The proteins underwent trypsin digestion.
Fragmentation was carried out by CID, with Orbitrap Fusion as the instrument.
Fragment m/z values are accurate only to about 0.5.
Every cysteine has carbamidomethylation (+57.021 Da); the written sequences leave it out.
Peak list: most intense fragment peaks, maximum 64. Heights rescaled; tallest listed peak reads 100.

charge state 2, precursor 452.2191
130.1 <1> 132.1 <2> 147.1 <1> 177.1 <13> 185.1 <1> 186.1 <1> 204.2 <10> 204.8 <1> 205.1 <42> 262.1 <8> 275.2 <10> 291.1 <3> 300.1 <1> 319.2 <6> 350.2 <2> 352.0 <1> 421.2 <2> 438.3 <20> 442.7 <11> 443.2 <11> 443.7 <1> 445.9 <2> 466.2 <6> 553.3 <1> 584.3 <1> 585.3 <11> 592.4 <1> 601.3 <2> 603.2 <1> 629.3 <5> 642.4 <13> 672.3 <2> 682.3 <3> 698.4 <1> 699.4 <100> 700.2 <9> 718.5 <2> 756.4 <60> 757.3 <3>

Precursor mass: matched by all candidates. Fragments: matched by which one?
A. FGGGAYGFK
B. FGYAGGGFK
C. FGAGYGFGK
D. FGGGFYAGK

Result: D, FGGGFYAGK. For the b and y ions, the match counts are 11 for A, 8 for B, 10 for C and 14 for D.

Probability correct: 99%
Peak assignments:
* 699.4 = y7
* 756.4 = y8
* 205.1 = b2
* 438.3 = y4
* 177.1 = a2
* 642.4 = y6
* 443.2 = precursor-H2O++
* 585.3 = y5
* 275.2 = y3
* 204.2 = y2
* 700.2 = y7 isotope
* 262.1 = b3
* 466.2 = b5
* 319.2 = b4
* 629.3 = b6
* 291.1 = a4
* 757.3 = b8
* 672.3 = a7
* 350.2 = y7++
* 147.1 = y1